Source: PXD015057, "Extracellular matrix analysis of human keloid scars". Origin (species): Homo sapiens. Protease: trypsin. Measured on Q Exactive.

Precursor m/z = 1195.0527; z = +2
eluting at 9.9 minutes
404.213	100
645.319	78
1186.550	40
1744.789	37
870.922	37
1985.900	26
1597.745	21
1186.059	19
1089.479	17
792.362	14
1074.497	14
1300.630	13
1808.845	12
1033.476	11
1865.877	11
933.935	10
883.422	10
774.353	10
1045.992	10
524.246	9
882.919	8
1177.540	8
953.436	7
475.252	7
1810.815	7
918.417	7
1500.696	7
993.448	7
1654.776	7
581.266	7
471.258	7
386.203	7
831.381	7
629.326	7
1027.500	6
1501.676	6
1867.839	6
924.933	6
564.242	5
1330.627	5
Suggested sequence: GPSGPQGPGGPP(+15.99)GP(+15.99)KGNSGEP(+15.99)GAP(+15.99)GSK
Estimated probability: 70%
Measured neutral mass: 2388.091 Da
Labelled peaks: 404.213 y4 | 475.252 y5 | 645.319 y7 | 774.353 y8 | 831.381 y9 | 918.417 y10 | 1089.479 y12 | 1330.627 y14 | 1500.696 y16 | 1597.745 y17 | 1654.776 y18 | 1808.845 y20 | 1865.877 y21 | 1045.992 y23²⁺ | 1074.497 y24²⁺ | 524.246 b6 | 581.266 b7 | 792.362 b10 | 1300.630 b15 | 1744.789 b20 | 1985.900 b23 | 993.448 b23²⁺ | 386.203 y4-H2O | 924.933 y21-NH3²⁺ | 564.242 b7-NH3 | 1186.059 p-H2O²⁺ | 1186.550 p-NH3²⁺